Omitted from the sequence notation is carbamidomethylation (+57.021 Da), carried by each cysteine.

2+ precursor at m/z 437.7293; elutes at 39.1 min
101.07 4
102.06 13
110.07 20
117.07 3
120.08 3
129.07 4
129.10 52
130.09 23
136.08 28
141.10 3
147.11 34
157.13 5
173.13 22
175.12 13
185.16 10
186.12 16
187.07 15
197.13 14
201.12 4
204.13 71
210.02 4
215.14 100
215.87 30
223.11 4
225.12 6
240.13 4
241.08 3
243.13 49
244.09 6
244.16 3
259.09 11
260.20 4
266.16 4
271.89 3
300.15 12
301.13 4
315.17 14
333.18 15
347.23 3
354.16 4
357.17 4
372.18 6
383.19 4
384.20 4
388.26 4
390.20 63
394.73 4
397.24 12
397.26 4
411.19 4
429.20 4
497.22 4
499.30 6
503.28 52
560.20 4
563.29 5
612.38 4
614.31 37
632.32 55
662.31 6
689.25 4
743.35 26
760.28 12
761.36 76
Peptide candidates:
#1 IEELGEGK | 99%
Modified residues: none
Monoisotopic mass: 873.4444 Da
Bonds covered: 7 of 7
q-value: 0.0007
Source protein: Large ribosomal subunit assembly factor BipA (typA, B9L646)
Residues: 346-353
Order not fixed by the main ion series: none
Annotated peaks:
101.07 4 none
102.06 13 Imm-E
110.07 20 none
117.07 3 none
120.08 3 none
129.07 4 none
129.10 52 y1-H2O
130.09 23 y1-NH3
136.08 28 none
141.10 3 none
147.11 34 y1
157.13 5 none
173.13 22 none
175.12 13 none
185.16 10 none
186.12 16 y2-H2O
187.07 15 internal GE
197.13 14 none
201.12 4 none
204.13 71 y2
210.02 4 none
215.14 100 a2
215.87 30 none
223.11 4 none
225.12 6 b2-H2O
240.13 4 none
241.08 3 internal EE-H2O
243.13 49 b2
244.09 6 internal GEG
244.16 3 none
259.09 11 internal EE
260.20 4 none
266.16 4 none
271.89 3 none
300.15 12 internal ELG
301.13 4 none
315.17 14 y3-H2O
333.18 15 y3
347.23 3 none
354.16 4 b3-H2O
357.17 4 internal LGEG
372.18 6 b3
383.19 4 none
384.20 4 none
388.26 4 none
390.20 63 y4
394.73 4 none
397.24 12 none
397.26 4 none
411.19 4 none
429.20 4 internal EELG
497.22 4 none
499.30 6 none
503.28 52 y5
560.20 4 none
563.29 5 none
612.38 4 none
614.31 37 y6-H2O
632.32 55 y6
662.31 6 none
689.25 4 none
743.35 26 y7-H2O
760.28 12 none
761.36 76 y7

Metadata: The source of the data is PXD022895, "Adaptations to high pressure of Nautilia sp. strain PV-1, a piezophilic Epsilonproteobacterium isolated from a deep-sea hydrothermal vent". The sample was taken from Nautilia sp. PV-1. The digesting enzyme was trypsin. Run on Q Exactive HF.